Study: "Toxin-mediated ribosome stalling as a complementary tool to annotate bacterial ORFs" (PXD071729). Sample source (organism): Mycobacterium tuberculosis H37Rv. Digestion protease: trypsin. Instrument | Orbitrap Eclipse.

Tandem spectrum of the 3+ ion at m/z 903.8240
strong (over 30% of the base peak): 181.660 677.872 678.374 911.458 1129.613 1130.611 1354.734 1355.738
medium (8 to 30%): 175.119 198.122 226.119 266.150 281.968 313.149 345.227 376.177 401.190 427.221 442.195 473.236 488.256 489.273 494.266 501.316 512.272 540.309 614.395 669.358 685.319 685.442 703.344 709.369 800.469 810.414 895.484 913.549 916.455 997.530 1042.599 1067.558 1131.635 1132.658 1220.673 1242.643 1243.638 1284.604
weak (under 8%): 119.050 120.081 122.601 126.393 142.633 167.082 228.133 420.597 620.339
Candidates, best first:
1. GGIM(ox)ISQPTLDLIPQSELDALGVVAR [99%]
Calculated mass: 2708.4419 Da; Precursor error: +3.1 ppm; Bonds covered: 14 of 25; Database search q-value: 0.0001; Protein match: Adenylate cyclase (ATP pyrophosphate-lyase) (Adenylyl cyclase) (Rv1647, P94982); Residues: 248-273; Observed mass: 2708.450 Da
Matched peaks:
1355.74 → b13
1354.73 → y13
678.37 → y13^2+ isotope
1130.61 → y11 isotope
1129.61 → y11
677.87 → y13^2+
501.32 → y5
226.12 → int QP
800.47 → y8
427.22 → int PTLD
488.26 → b5
1243.64 → b12 isotope
345.23 → y3
913.55 → y9
685.44 → y7
313.15 → int SQP
1042.60 → y10
703.34 → b7
175.12 → y1
442.20 → int PQSE
669.36 → y13-NH3^2+
1242.64 → b12
614.40 → y6
198.12 → int QP-CO
228.13 → b3
620.34 → y12-H2O^2+